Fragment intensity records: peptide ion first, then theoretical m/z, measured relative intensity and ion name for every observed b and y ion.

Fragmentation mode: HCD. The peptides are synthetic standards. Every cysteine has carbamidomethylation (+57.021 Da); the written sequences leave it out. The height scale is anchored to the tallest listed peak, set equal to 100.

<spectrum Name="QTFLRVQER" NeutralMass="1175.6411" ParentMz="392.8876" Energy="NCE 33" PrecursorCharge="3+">
<mz>175.119 230.114 304.162 344.198 400.741 432.220 474.275 501.772 524.799 531.289 745.436</mz>
<rel_int>27 1 7 43 95 15 100 3 31 22 3</rel_int>
<ion>"y1" "b2" "y2" "y5++" "y6++" "y3" "y7++" "b8++" "y8++" "y4" "b6"</ion>
</spectrum>

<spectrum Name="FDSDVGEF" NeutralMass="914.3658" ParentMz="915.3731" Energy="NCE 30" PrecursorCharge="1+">
<mz>166.086 263.103 295.129 350.135 352.150 451.219 465.162 564.230 621.251 750.294</mz>
<rel_int>8 59 5 23 8 3 100 11 6 5</rel_int>
<ion>"y1" "b2" "y2" "b3" "y3" "y4" "b4" "b5" "b6" "b7"</ion>
</spectrum>

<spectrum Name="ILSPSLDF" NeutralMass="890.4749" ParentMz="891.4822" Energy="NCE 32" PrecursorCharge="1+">
<mz>166.086 227.175 281.113 314.207 394.197 411.260 481.229 498.292 578.282 611.376 665.314 726.403</mz>
<rel_int>4 15 16 12 8 5 6 10 100 4 30 3</rel_int>
<ion>"y1" "b2" "y2" "b3" "y3" "b4" "y4" "b5" "y5" "b6" "y6" "b7"</ion>
</spectrum>

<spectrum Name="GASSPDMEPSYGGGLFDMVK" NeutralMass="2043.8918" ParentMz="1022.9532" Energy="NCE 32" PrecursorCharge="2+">
<mz>129.066 147.113 216.098 246.181 303.130 377.222 492.249 515.210 635.810 639.317 646.250 752.401 775.293 809.423 866.444 871.892 923.466 1086.529 1173.561 1270.614 1399.656 1530.697 1645.724 1742.776</mz>
<rel_int>7 6 6 5 3 7 7 2 4 10 2 4 5 5 7 6 23 10 9 100 10 5 3 9</rel_int>
<ion>"b2" "y1" "b3" "y2" "b4" "y3" "y4" "b6" "y12++" "y5" "b7" "y6" "b8" "y7" "y8" "y16++" "y9" "y10" "y11" "y12" "y13" "y14" "y15" "y16"</ion>
</spectrum>

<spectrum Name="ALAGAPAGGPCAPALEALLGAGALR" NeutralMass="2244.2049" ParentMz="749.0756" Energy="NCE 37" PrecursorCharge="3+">
<mz>175.119 185.128 256.166 288.203 313.187 359.240 384.224 416.262 481.277 487.299 544.320 552.314 626.375 657.404 666.357 770.488 841.525 923.440 931.501 970.568 994.477 1083.652 1091.530 1154.689 1162.567 1251.742 1275.651 1322.779</mz>
<rel_int>15 12 3 4 11 3 18 16 2 16 100 3 1 45 5 19 20 6 1 15 24 7 1 4 14 16 2 2</rel_int>
<ion>"y1" "b2" "b3" "y2" "b4" "y3" "b5" "y4" "b6" "y5" "y6" "b7" "y13++" "y7" "b9" "y8" "y9" "b11" "y20++" "y10" "b12" "y11" "b13" "y12" "b14" "y13" "b15" "y14"</ion>
</spectrum>

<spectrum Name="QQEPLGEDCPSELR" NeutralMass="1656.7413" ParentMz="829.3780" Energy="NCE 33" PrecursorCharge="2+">
<mz>175.119 257.124 288.203 386.167 417.246 504.278 588.272 601.330 636.798 761.361 876.388 1005.431 1062.452 1175.536 1272.589 1401.631</mz>
<rel_int>19 20 16 20 4 4 3 38 33 61 29 14 75 15 100 20</rel_int>
<ion>"y1" "b2" "y2" "b3" "y3" "y4" "y10++" "y5" "y11++" "y6" "y7" "y8" "y9" "y10" "y11" "y12"</ion>
</spectrum>

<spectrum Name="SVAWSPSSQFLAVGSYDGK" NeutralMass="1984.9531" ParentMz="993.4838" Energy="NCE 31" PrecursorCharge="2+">
<mz>147.113 187.108 204.134 258.145 319.161 444.224 482.225 531.256 569.257 626.278 715.341 725.346 728.359 796.384 900.434 909.468 1056.536 1271.627 1358.659 1360.690 1455.711 1542.743</mz>
<rel_int>15 62 35 49 19 19 15 19 16 100 5 46 7 57 5 24 22 7 9 12 31 11</rel_int>
<ion>"y1" "b2" "y2" "b3" "y3" "b4" "y4" "b5" "y5" "y6" "b7" "y7" "y14++" "y8" "y17++" "y9" "y10" "y12" "y13" "b13" "y14" "y15"</ion>
</spectrum>

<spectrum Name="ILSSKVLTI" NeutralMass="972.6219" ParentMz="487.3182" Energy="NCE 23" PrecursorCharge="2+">
<mz>132.102 227.175 233.150 314.207 401.239 421.771 430.776 573.397 628.403 660.429 741.487 747.461 842.535 860.545</mz>
<rel_int>15 42 13 4 1 5 2 4 2 7 11 100 16 20</rel_int>
<ion>"y1" "b2" "y2" "b3" "b4" "b8++" "y8++" "y5" "b6" "y6" "b7" "y7" "b8" "y8"</ion>
</spectrum>